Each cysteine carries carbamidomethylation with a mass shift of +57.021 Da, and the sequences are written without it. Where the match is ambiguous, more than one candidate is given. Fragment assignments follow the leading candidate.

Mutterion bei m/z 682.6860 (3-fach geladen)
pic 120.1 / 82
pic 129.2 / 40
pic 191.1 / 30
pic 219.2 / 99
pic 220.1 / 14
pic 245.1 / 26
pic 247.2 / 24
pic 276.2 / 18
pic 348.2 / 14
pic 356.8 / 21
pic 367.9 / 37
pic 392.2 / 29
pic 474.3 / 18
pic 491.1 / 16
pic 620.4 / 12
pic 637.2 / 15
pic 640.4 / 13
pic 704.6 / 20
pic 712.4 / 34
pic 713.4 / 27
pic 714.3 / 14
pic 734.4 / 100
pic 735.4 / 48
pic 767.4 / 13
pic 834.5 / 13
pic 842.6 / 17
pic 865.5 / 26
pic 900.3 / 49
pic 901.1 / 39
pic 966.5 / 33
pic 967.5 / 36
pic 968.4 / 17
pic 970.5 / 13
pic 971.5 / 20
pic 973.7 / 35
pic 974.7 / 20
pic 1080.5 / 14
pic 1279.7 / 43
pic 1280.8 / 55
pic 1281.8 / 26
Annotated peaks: 474.3 -> y4, 637.2 -> y5, 734.4 -> y6, 367.9 -> y6^2, 865.5 -> y7, 966.5 -> y8, 219.2 -> b2, 348.2 -> b3, 967.5 -> b8, 1080.5 -> b9, 620.4 -> y5-17, 191.1 -> a2, 120.1 -> F immonium, 735.4 -> y6 isotope, 968.4 -> b8 isotope
Plausible peptides:
- AFQ(+0.98)PFFVELTMPYSVIR	fairly confident
Chemical formula: C99H144N20O25S; Monoisotopic mass: 2045.0332 Da; Matched intensity: 48%; Cleavages seen: 8 of 16; Observed mass: 2045.036 Da; Residues whose order the peaks leave open: A1-F2, P4-E8, S14-R17

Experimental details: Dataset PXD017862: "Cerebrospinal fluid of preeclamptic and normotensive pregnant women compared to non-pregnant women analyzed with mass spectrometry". The analysed material came from Homo sapiens. Recorded for this sample: material: cerebrospinal fluid. Cleaved with trypsin. Peptides were fragmented with HCD and the spectra were recorded on Orbitrap Fusion Lumos. The fragment scans are low resolution (about ±0.5 m/z).